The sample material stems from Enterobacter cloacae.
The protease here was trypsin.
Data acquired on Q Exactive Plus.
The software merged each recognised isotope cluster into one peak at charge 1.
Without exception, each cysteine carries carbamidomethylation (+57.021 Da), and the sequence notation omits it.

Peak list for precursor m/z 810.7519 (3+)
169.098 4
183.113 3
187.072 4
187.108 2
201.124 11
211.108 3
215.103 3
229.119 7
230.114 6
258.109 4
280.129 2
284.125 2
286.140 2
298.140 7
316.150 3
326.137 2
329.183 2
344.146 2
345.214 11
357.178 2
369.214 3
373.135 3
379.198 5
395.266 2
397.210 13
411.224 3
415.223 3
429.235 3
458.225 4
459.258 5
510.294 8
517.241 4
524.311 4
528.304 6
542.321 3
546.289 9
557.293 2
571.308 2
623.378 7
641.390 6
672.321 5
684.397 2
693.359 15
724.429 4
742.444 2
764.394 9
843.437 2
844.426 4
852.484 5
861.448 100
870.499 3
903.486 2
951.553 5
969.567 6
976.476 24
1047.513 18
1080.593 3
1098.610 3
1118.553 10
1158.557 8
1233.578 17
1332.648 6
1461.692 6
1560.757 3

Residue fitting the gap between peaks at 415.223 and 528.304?
The gap comes to 113.081. The residue that fits is leucine or isoleucine (L/I), residue mass 113.084.

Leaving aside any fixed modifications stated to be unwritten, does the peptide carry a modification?
No reportable modification.

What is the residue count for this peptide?
The peptide has 23 residues.

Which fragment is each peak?
345.214 = y3; 459.258 = y4; 546.289 = y5; 693.359 = y6; 764.394 = y7; 861.448 = y8; 976.476 = y9; 1047.513 = y10; 1118.553 = y11; 1233.578 = y12; 1332.648 = y13; 1461.692 = y14; 1560.757 = y15; 229.119 = b2; 316.150 = b3; 415.223 = b4; 528.304 = b5; 641.390 = b6; 742.444 = b7; 870.499 = b8; 969.567 = b9; 1098.610 = b10; 843.437 = y8-H2O; 844.426 = y8-NH3; 211.108 = b2-H2O; 298.140 = b3-H2O; 397.210 = b4-H2O; 510.294 = b5-H2O; 623.378 = b6-H2O; 724.429 = b7-H2O; 852.484 = b8-H2O; 951.553 = b9-H2O; 1080.593 = b10-H2O; 201.124 = a2; 169.098 = int(PA); 187.072 = int(DA); 187.108 = int(VS); 215.103 = int(VD); 230.114 = int(TQ); 258.109 = int(DAA); 284.125 = int(ADP); 286.140 = int(VDA); 326.137 = int(EVD-H2O); 329.183 = int(TQV); 344.146 = int(EVD); 357.178 = int(QVE); 373.135 = int(DAAD); 458.225 = int(TQVE); 517.241 = int(PAFSN)

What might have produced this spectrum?
EVSVLLTQVEVDAADPAFSNPTK, 0.99

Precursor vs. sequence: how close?
The computed m/z is 810.7515; the error is therefore +0.5 ppm.